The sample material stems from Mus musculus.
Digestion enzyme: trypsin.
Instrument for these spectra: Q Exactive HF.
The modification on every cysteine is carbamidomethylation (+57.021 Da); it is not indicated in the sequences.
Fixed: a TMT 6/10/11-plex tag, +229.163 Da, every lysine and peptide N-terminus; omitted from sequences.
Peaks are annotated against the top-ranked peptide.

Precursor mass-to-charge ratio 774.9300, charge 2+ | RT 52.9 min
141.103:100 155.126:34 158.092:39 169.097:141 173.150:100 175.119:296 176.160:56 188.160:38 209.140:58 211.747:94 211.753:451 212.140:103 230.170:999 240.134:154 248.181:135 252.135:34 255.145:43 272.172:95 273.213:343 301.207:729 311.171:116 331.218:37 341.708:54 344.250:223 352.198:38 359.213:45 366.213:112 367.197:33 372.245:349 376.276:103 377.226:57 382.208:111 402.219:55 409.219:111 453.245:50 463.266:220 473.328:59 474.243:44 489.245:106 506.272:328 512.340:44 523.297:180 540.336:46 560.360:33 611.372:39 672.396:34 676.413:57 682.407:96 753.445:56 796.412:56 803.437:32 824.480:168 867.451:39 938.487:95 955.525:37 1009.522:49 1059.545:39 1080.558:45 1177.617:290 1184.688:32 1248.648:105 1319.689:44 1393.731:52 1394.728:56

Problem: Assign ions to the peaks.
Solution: intact tag = 230.170, b1 = 301.207, b2 = 372.245, a1 = 273.213, y5-NH3 = 506.272, y1 = 175.119, y13 = 1177.617, a2 = 344.250, y5 = 523.297, b8 = 824.480, int APA = 240.134, int AP = 169.097, int APAA = 311.171, y4-NH3 = 409.219, int PAAAA = 382.208, y14 = 1248.648, int AP-CO = 141.103, b6 = 682.407, y2 = 272.172, y10 = 938.487, b7 = 753.445, y8 = 796.412, int PAAAAA = 453.245, y11 = 1009.522, b4 = 540.336, y12 = 1080.558, a4 = 512.340, y2-NH3 = 255.145, y9 = 867.451, b5 = 611.372, y1-NH3 = 158.092, b9 = 955.525, int PPG = 252.135

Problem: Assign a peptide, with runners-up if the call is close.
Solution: AAPAAAAAMAPPGPR, very strong

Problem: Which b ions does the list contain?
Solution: b1, b2, b4, b5, b6, b7, b8 and b9.

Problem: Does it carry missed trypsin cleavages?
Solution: No site was missed.